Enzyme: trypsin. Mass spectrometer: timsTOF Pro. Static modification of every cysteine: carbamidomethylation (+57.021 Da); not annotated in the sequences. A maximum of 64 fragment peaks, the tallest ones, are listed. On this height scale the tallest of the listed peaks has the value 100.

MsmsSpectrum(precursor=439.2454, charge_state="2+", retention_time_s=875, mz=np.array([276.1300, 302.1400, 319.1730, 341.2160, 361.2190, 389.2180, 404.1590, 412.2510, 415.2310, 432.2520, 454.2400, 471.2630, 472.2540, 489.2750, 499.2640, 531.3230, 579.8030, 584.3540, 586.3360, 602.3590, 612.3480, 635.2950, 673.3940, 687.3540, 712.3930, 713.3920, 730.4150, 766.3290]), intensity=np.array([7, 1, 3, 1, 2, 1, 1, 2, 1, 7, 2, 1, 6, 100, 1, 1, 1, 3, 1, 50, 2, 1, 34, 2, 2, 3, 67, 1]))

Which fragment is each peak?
{"y3": 319.1730, "y4": 432.2520, "y5": 489.2750, "y6": 602.3590, "y7": 673.3940, "y8": 730.4150, "b3": 276.1300, "b4": 389.2180, "y3-NH3": 302.1400, "y4-NH3": 415.2310, "y5-H2O": 471.2630, "y5-NH3": 472.2540, "y6-H2O": 584.3540, "y8-H2O": 712.3930, "y8-NH3": 713.3920, "a4": 361.2190, "int(IGIG)": 341.2160}

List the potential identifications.
FGAIGIGSR
ID confidence: 99%
Next best: -

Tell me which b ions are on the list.
b3 and b4.

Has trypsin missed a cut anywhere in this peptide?
Zero.

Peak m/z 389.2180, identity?
m/z 389.2180 is due to b4, that is, the first 4 residues (FGAI), charge 1+.